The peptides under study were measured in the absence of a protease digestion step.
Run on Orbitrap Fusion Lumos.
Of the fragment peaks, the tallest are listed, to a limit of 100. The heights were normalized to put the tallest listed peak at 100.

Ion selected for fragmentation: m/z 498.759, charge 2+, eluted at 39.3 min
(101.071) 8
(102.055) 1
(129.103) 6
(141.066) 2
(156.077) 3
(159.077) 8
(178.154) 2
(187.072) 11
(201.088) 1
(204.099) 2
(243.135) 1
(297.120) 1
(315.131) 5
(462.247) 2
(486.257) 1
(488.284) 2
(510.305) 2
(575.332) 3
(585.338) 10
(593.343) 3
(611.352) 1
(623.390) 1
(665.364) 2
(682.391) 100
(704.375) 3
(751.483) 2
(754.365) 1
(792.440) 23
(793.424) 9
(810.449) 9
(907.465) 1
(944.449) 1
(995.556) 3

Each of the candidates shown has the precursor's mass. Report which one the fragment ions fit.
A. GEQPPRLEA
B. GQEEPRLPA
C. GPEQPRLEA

Candidate A. Matched ions (b and y): 7 for A, 3 for B and 3 for C.

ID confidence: near certain
Peak identities:
y6: 682.391
y7-H2O: 792.440
b2: 187.072
y5: 585.338
y7-NH3: 793.424
y7: 810.449
Q immonium: 101.071
a2: 159.077
b3: 315.131
int(PPRLE): 593.343
y6-NH3: 665.364
y4: 488.284
E immonium: 102.055
y2-H2O: 201.088
int(LE): 243.135
b3-H2O: 297.120
b8: 907.465
Probably co-isolated: DEKILIQH (2+, m/z 498.28): y1 156.077, b4 486.257, y4 510.305, y5 623.390, y6 751.483